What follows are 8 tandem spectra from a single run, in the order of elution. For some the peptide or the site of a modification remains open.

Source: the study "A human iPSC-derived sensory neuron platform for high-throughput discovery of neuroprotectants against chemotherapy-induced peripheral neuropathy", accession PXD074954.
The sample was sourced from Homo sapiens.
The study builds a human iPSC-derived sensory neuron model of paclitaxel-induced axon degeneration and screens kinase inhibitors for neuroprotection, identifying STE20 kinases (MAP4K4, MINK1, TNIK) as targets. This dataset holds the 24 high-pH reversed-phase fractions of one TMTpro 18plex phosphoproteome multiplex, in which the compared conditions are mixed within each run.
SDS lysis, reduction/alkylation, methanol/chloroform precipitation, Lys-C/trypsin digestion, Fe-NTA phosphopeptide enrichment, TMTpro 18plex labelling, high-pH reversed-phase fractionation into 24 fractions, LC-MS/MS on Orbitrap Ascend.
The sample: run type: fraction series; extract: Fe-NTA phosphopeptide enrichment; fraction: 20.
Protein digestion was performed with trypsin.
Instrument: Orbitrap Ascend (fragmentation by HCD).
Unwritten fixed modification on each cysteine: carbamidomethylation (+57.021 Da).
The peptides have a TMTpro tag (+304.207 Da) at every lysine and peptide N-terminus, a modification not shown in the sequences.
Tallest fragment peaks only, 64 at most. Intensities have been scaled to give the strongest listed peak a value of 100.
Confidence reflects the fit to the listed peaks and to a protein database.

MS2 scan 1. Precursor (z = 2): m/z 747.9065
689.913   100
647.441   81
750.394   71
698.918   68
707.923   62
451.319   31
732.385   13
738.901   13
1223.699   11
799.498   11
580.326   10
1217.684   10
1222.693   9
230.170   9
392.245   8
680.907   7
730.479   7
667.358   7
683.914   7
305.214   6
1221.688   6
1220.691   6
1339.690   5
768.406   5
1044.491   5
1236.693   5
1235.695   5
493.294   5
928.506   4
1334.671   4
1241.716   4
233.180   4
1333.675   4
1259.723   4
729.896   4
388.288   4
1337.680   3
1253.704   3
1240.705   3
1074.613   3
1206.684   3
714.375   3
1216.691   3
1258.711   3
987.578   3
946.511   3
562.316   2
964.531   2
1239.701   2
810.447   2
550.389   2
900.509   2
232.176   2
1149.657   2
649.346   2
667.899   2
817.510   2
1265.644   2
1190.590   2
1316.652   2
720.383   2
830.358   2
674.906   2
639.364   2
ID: STSST[Phospho]PVK
Conf.: confident
Mass error: -0.2 ppm
Share of listed intensity explained: 48%
Peak labels:
689.913   100 "n/a"
647.441   81 "y3"
750.394   71 "b5-H3PO4"
698.918   68 "parent-H3PO4^2"
707.923   62 "n/a"
451.319   31 "y1"
732.385   13 "n/a"
738.901   13 "parent-H2O^2"
1223.699   11 "n/a"
799.498   11 "n/a"
580.326   10 "b3"
1217.684   10 "n/a"
1222.693   9 "n/a"
230.170   9 "n/a"
392.245   8 "b1"
680.907   7 "n/a"
730.479   7 "y4-H3PO4"
667.358   7 "b4"
683.914   7 "n/a"
305.214   6 "tag ion"
1221.688   6 "n/a"
1220.691   6 "n/a"
1339.690   5 "n/a"
768.406   5 "n/a"
1044.491   5 "b7"
1236.693   5 "n/a"
1235.695   5 "n/a"
493.294   5 "b2"
928.506   4 "n/a"
1334.671   4 "n/a"
1241.716   4 "n/a"
233.180   4 "n/a"
1333.675   4 "n/a"
1259.723   4 "n/a"
729.896   4 "n/a"
388.288   4 "n/a"
1337.680   3 "n/a"
1253.704   3 "n/a"
1240.705   3 "n/a"
1074.613   3 "n/a"
1206.684   3 "n/a"
714.375   3 "n/a"
1216.691   3 "n/a"
1258.711   3 "n/a"
987.578   3 "n/a"
946.511   3 "b7-H3PO4"
562.316   2 "b3-H2O"
964.531   2 "n/a"
1239.701   2 "n/a"
810.447   2 "y4-H2O"
550.389   2 "y2"
900.509   2 "n/a"
232.176   2 "n/a"
1149.657   2 "n/a"
649.346   2 "b4-H2O"
667.899   2 "n/a"
817.510   2 "y5-H3PO4"
1265.644   2 "n/a"
1190.590   2 "n/a"
1316.652   2 "n/a"
720.383   2 "n/a"
830.358   2 "b5-H2O"
674.906   2 "n/a"
639.364   2 "a4"

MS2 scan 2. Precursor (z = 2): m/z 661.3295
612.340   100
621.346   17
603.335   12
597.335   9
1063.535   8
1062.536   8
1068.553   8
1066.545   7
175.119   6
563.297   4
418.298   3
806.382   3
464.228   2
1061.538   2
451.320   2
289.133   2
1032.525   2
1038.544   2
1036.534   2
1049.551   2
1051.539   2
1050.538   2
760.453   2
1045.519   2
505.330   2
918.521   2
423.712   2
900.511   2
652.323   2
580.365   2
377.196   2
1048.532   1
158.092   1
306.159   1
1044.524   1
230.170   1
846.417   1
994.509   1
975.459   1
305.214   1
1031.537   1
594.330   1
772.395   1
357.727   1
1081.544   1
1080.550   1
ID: LSS[Phospho]SVSAMR
Conf.: possible
Alternatives: LSSS[Phospho]VSAMR (possible)
Peak labels (first sequence):
612.340   100 "parent-H3PO4^2"
621.346   17 "n/a"
603.335   12 "n/a"
597.335   9 "n/a"
1063.535   8 "n/a"
1062.536   8 "n/a"
1068.553   8 "n/a"
1066.545   7 "n/a"
175.119   6 "y1"
563.297   4 "y5"
418.298   3 "b1"
806.382   3 "y8-H3PO4"
464.228   2 "y4"
1061.538   2 "n/a"
451.320   2 "n/a"
289.133   2 "y2-NH3"
1032.525   2 "n/a"
1038.544   2 "n/a"
1036.534   2 "n/a"
1049.551   2 "n/a"
1051.539   2 "n/a"
1050.538   2 "n/a"
760.453   2 "b5-H3PO4"
1045.519   2 "n/a"
505.330   2 "b2"
918.521   2 "b7-H3PO4"
423.712   2 "n/a"
900.511   2 "n/a"
652.323   2 "parent-H2O^2"
580.365   2 "n/a"
377.196   2 "y3"
1048.532   1 "n/a"
158.092   1 "y1-NH3"
306.159   1 "y2"
1044.524   1 "n/a"
230.170   1 "n/a"
846.417   1 "n/a"
994.509   1 "n/a"
975.459   1 "n/a"
305.214   1 "tag ion"
1031.537   1 "n/a"
594.330   1 "n/a"
772.395   1 "n/a"
357.727   1 "n/a"
1081.544   1 "n/a"
1080.550   1 "n/a"

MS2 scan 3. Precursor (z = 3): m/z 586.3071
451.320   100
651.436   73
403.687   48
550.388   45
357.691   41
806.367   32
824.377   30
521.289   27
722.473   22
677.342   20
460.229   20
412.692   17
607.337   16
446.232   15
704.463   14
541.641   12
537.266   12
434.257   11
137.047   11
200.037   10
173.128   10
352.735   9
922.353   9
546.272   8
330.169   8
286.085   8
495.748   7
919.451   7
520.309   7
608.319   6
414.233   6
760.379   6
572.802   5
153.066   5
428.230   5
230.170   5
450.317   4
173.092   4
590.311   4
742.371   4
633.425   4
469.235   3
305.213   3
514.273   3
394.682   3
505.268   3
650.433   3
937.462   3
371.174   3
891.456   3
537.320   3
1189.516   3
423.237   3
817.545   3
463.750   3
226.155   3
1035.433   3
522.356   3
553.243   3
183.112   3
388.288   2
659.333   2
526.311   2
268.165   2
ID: ESSS[Phospho]M[Oxidation]LATVK
Conf.: confident
Mass error: +1.1 ppm
Share of listed intensity explained: 51%
Peak labels:
451.320   100 "y1"
651.436   73 "y3"
403.687   48 "n/a"
550.388   45 "y2"
357.691   41 "n/a"
806.367   32 "n/a"
824.377   30 "b5-H3PO4"
521.289   27 "b2"
722.473   22 "y4"
677.342   20 "b4-H3PO4"
460.229   20 "n/a"
412.692   17 "n/a"
607.337   16 "n/a"
446.232   15 "n/a"
704.463   14 "y4-H2O"
541.641   12 "n/a"
537.266   12 "n/a"
434.257   11 "b1"
137.047   11 "n/a"
200.037   10 "n/a"
173.128   10 "n/a"
352.735   9 "y4-H2O^2"
922.353   9 "b5"
546.272   8 "n/a"
330.169   8 "n/a"
286.085   8 "n/a"
495.748   7 "n/a"
919.451   7 "n/a"
520.309   7 "n/a"
608.319   6 "b3"
414.233   6 "n/a"
760.379   6 "n/a"
572.802   5 "n/a"
153.066   5 "n/a"
428.230   5 "n/a"
230.170   5 "n/a"
450.317   4 "n/a"
173.092   4 "AT internal"
590.311   4 "b3-H2O"
742.371   4 "n/a"
633.425   4 "y3-H2O"
469.235   3 "n/a"
305.213   3 "tag ion"
514.273   3 "n/a"
394.682   3 "n/a"
505.268   3 "n/a"
650.433   3 "n/a"
937.462   3 "b6-H3PO4"
371.174   3 "n/a"
891.456   3 "n/a"
537.320   3 "n/a"
1189.516   3 "b8-H2O"
423.237   3 "n/a"
817.545   3 "y5-H2O"
463.750   3 "n/a"
226.155   3 "n/a"
1035.433   3 "b6"
522.356   3 "n/a"
553.243   3 "n/a"
183.112   3 "n/a"
388.288   2 "n/a"
659.333   2 "n/a"
526.311   2 "y7-H3PO4^2"
268.165   2 "n/a"

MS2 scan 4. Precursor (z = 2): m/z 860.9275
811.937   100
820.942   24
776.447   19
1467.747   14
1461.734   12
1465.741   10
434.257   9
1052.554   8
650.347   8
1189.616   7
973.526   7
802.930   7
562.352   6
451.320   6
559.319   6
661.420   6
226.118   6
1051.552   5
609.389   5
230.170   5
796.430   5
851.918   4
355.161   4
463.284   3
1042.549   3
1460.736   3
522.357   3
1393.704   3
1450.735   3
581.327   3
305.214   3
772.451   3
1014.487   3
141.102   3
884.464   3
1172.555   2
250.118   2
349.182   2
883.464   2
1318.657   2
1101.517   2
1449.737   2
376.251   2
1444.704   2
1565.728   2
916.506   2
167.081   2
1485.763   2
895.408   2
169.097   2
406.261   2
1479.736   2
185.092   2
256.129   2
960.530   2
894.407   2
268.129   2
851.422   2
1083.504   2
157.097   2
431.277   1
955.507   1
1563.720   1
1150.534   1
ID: EFS[Phospho]GGSYSAK
Conf.: confident
Mass error: +2.2 ppm
Share of listed intensity explained: 47%
Peak labels:
811.937   100 "parent-H3PO4^2"
820.942   24 "n/a"
776.447   19 "n/a"
1467.747   14 "n/a"
1461.734   12 "n/a"
1465.741   10 "n/a"
434.257   9 "b1"
1052.554   8 "n/a"
650.347   8 "b3-H3PO4"
1189.616   7 "y9-H3PO4"
973.526   7 "y7"
802.930   7 "n/a"
562.352   6 "n/a"
451.320   6 "y1"
559.319   6 "n/a"
661.420   6 "n/a"
226.118   6 "n/a"
1051.552   5 "n/a"
609.389   5 "y3"
230.170   5 "n/a"
796.430   5 "n/a"
851.918   4 "parent-H2O^2"
355.161   4 "n/a"
463.284   3 "n/a"
1042.549   3 "y8-H3PO4"
1460.736   3 "n/a"
522.357   3 "y2"
1393.704   3 "n/a"
1450.735   3 "n/a"
581.327   3 "b2"
305.214   3 "tag ion"
772.451   3 "y4"
1014.487   3 "b7-H3PO4"
141.102   3 "n/a"
884.464   3 "n/a"
1172.555   2 "b9-H3PO4"
250.118   2 "n/a"
349.182   2 "n/a"
883.464   2 "n/a"
1318.657   2 "n/a"
1101.517   2 "b8-H3PO4"
1449.737   2 "n/a"
376.251   2 "n/a"
1444.704   2 "n/a"
1565.728   2 "n/a"
916.506   2 "y6"
167.081   2 "n/a"
1485.763   2 "n/a"
895.408   2 "n/a"
169.097   2 "n/a"
406.261   2 "a1"
1479.736   2 "n/a"
185.092   2 "n/a"
256.129   2 "n/a"
960.530   2 "n/a"
894.407   2 "n/a"
268.129   2 "n/a"
851.422   2 "b6-H3PO4"
1083.504   2 "n/a"
157.097   2 "n/a"
431.277   1 "n/a"
955.507   1 "y7-H2O"
1563.720   1 "n/a"
1150.534   1 "n/a"

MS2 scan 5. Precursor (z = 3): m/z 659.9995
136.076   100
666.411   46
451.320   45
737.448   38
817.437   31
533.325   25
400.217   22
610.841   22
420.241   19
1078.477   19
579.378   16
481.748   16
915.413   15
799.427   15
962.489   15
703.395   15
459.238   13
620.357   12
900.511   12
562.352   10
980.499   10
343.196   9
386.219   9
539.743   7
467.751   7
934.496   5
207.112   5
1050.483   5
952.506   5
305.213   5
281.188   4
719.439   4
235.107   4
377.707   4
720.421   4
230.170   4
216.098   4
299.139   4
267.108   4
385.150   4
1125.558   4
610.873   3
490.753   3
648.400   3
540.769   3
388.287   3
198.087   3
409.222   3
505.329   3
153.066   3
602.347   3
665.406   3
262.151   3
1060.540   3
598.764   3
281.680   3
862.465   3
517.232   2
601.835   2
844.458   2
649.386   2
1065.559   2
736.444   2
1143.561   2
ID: DIST[Phospho]NYYASQK
Conf.: probable
Alternatives: DIS[Phospho]TNYYASQK (unlikely)
Mass error: +1.3 ppm
Share of listed intensity explained: 68%
Peak labels (first sequence):
136.076   100 "immonium Y"
666.411   46 "y3"
451.320   45 "y1"
737.448   38 "y4"
817.437   31 "b5-H3PO4"
533.325   25 "b2"
400.217   22 "n/a"
610.841   22 "n/a"
420.241   19 "b1"
1078.477   19 "b6"
579.378   16 "y2"
481.748   16 "n/a"
915.413   15 "b5"
799.427   15 "n/a"
962.489   15 "n/a"
703.395   15 "b4-H3PO4"
459.238   13 "n/a"
620.357   12 "b3"
900.511   12 "y5"
562.352   10 "y2-NH3"
980.499   10 "b6-H3PO4"
343.196   9 "n/a"
386.219   9 "n/a"
539.743   7 "n/a"
467.751   7 "n/a"
934.496   5 "n/a"
207.112   5 "YA-CO internal"
1050.483   5 "a6"
952.506   5 "n/a"
305.213   5 "tag ion"
281.188   4 "n/a"
719.439   4 "y4-H2O"
235.107   4 "YA internal"
377.707   4 "n/a"
720.421   4 "y4-NH3"
230.170   4 "n/a"
216.098   4 "SQ internal"
299.139   4 "n/a"
267.108   4 "n/a"
385.150   4 "n/a"
1125.558   4 "n/a"
610.873   3 "n/a"
490.753   3 "n/a"
648.400   3 "y3-H2O"
540.769   3 "n/a"
388.287   3 "n/a"
198.087   3 "SQ-H2O internal"
409.222   3 "n/a"
505.329   3 "a2"
153.066   3 "n/a"
602.347   3 "b3-H2O"
665.406   3 "n/a"
262.151   3 "n/a"
1060.540   3 "n/a"
598.764   3 "n/a"
281.680   3 "y2-NH3^2"
862.465   3 "n/a"
517.232   2 "n/a"
601.835   2 "n/a"
844.458   2 "n/a"
649.386   2 "y3-NH3"
1065.559   2 "n/a"
736.444   2 "n/a"
1143.561   2 "b7-H3PO4"

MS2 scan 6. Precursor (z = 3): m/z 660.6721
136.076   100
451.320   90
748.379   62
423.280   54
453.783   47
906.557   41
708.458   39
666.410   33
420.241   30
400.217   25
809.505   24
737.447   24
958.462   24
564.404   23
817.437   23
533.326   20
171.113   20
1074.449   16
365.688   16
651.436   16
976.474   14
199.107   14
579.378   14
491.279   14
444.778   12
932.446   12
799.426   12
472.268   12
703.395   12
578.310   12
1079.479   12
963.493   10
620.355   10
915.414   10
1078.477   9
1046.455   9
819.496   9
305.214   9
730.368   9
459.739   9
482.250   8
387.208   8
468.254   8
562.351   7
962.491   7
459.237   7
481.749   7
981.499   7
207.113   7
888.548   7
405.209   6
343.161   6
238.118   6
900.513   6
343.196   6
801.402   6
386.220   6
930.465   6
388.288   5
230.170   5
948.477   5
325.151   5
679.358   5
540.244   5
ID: DASTS[Phospho]PMPTGSLK
Conf.: confident
Mass error: +0.6 ppm
Share of listed intensity explained: 46%
Peak labels:
136.076   100 "n/a"
451.320   90 "y1"
748.379   62 "b5-H3PO4"
423.280   54 "n/a"
453.783   47 "y6^2"
906.557   41 "y6"
708.458   39 "y4"
666.410   33 "n/a"
420.241   30 "b1"
400.217   25 "n/a"
809.505   24 "y5"
737.447   24 "n/a"
958.462   24 "n/a"
564.404   23 "y2"
817.437   23 "n/a"
533.326   20 "n/a"
171.113   20 "PT-CO internal"
1074.449   16 "b7"
365.688   16 "n/a"
651.436   16 "y3"
976.474   14 "b7-H3PO4"
199.107   14 "PT internal"
579.378   14 "n/a"
491.279   14 "b2"
444.778   12 "y6-H2O^2"
932.446   12 "n/a"
799.426   12 "n/a"
472.268   12 "n/a"
703.395   12 "n/a"
578.310   12 "b3"
1079.479   12 "n/a"
963.493   10 "n/a"
620.355   10 "n/a"
915.414   10 "n/a"
1078.477   9 "n/a"
1046.455   9 "a7"
819.496   9 "n/a"
305.214   9 "tag ion"
730.368   9 "n/a"
459.739   9 "n/a"
482.250   8 "n/a"
387.208   8 "n/a"
468.254   8 "n/a"
562.351   7 "n/a"
962.491   7 "n/a"
459.237   7 "n/a"
481.749   7 "n/a"
981.499   7 "n/a"
207.113   7 "n/a"
888.548   7 "y6-H2O"
405.209   6 "n/a"
343.161   6 "PTGS internal"
238.118   6 "n/a"
900.513   6 "n/a"
343.196   6 "n/a"
801.402   6 "n/a"
386.220   6 "n/a"
930.465   6 "n/a"
388.288   5 "n/a"
230.170   5 "n/a"
948.477   5 "n/a"
325.151   5 "n/a"
679.358   5 "b4"
540.244   5 "n/a"

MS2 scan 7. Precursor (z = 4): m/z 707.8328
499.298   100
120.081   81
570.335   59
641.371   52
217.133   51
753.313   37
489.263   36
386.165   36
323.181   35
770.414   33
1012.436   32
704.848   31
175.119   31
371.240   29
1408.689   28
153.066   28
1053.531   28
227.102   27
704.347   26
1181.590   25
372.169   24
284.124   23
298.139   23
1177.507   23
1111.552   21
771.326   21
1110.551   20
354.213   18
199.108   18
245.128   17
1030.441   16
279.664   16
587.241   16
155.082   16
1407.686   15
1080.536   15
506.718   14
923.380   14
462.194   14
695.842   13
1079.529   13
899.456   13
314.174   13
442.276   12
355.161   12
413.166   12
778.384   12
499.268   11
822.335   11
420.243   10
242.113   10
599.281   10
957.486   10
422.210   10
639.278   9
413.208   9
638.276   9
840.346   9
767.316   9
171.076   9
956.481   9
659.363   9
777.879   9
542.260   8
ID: DS[Phospho]PSSTAFPFPEAGPGEEAAGAPVR
Conf.: confident
Mass error: -0.2 ppm
Share of listed intensity explained: 76%
Peak labels:
499.298   100 "y5"
120.081   81 "immonium F"
570.335   59 "y6"
641.371   52 "y7"
217.133   51 "FP-CO internal"
753.313   37 "b4-H2O"
489.263   36 "b2-H3PO4"
386.165   36 "n/a"
323.181   35 "n/a"
770.414   33 "y8"
1012.436   32 "b7-H2O"
704.848   31 "y15^2 13C"
175.119   31 "y1"
371.240   29 "y3"
1408.689   28 "n/a"
153.066   28 "n/a"
1053.531   28 "y11"
227.102   27 "PE internal"
704.347   26 "y15^2"
1181.590   25 "y13"
372.169   24 "n/a"
284.124   23 "PGE internal"
298.139   23 "PEA internal"
1177.507   23 "b8"
1111.552   21 "y12 13C"
771.326   21 "b4"
1110.551   20 "y12"
354.213   18 "y3-NH3"
199.108   18 "PE-CO internal"
245.128   17 "FP internal"
1030.441   16 "b7"
279.664   16 "n/a"
587.241   16 "b2"
155.082   16 "GP internal"
1407.686   15 "y15"
1080.536   15 "b8-H3PO4 13C"
506.718   14 "n/a"
923.380   14 "n/a"
462.194   14 "n/a"
695.842   13 "n/a"
1079.529   13 "b8-H3PO4"
899.456   13 "y9"
314.174   13 "n/a"
442.276   12 "y4"
355.161   12 "PEAG internal"
413.166   12 "PGEE internal"
778.384   12 "y16^2 13C"
499.268   11 "n/a"
822.335   11 "n/a"
420.243   10 "b1"
242.113   10 "n/a"
599.281   10 "PFPEAG internal"
957.486   10 "y10 13C"
422.210   10 "n/a"
639.278   9 "n/a"
413.208   9 "n/a"
638.276   9 "n/a"
840.346   9 "b5-H2O"
767.316   9 "n/a"
171.076   9 "n/a"
956.481   9 "y10"
659.363   9 "n/a"
777.879   9 "y16^2"
542.260   8 "PFPEA internal"

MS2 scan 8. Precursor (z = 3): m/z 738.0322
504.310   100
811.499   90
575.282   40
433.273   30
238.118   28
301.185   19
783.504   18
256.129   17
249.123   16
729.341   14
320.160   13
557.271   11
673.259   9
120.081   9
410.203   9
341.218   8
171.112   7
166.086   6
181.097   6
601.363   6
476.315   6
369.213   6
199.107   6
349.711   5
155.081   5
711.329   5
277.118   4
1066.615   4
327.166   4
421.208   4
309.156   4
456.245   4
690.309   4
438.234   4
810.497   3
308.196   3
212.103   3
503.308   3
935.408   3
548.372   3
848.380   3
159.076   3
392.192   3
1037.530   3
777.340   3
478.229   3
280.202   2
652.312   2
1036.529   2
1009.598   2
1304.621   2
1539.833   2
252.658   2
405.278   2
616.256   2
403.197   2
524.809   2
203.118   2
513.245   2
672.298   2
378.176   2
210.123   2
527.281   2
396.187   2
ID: QAPPLPTGLSASDPGTAT[Phospho]F
Conf.: probable
Alternatives: QAPPLPTGLSASDPGT[Phospho]ATF (unlikely)
Mass error: -1.7 ppm
Share of listed intensity explained: 78%
Peak labels (first sequence):
504.310   100 "b2"
811.499   90 "b5"
575.282   40 "y6-H3PO4"
433.273   30 "b1"
238.118   28 "PTG-H2O internal"
301.185   19 "n/a"
783.504   18 "a5"
256.129   17 "PTG internal"
249.123   16 "y2-H3PO4"
729.341   14 "n/a"
320.160   13 "y3-H3PO4"
557.271   11 "n/a"
673.259   9 "y6"
120.081   9 "immonium F"
410.203   9 "n/a"
341.218   8 "n/a"
171.112   7 "GL internal"
166.086   6 "y1"
181.097   6 "PT-H2O internal"
601.363   6 "b3"
476.315   6 "a2"
369.213   6 "LPTG internal"
199.107   6 "PT internal"
349.711   5 "n/a"
155.081   5 "PG internal"
711.329   5 "n/a"
277.118   4 "n/a"
1066.615   4 "b8"
327.166   4 "PGTA internal"
421.208   4 "y4-H3PO4"
309.156   4 "n/a"
456.245   4 "PTGLS internal"
690.309   4 "y7-H3PO4"
438.234   4 "n/a"
810.497   3 "n/a"
308.196   3 "PPL internal"
212.103   3 "n/a"
503.308   3 "n/a"
935.408   3 "y10-H3PO4"
548.372   3 "n/a"
848.380   3 "y9-H3PO4"
159.076   3 "TG internal"
392.192   3 "n/a"
1037.530   3 "n/a"
777.340   3 "y8-H3PO4"
478.229   3 "y5-H3PO4"
280.202   2 "n/a"
652.312   2 "n/a"
1036.529   2 "n/a"
1009.598   2 "b7"
1304.621   2 "n/a"
1539.833   2 "b13"
252.658   2 "n/a"
405.278   2 "a1"
616.256   2 "n/a"
403.197   2 "n/a"
524.809   2 "n/a"
203.118   2 "n/a"
513.245   2 "n/a"
672.298   2 "n/a"
378.176   2 "n/a"
210.123   2 "n/a"
527.281   2 "PTGLSA internal"
396.187   2 "n/a"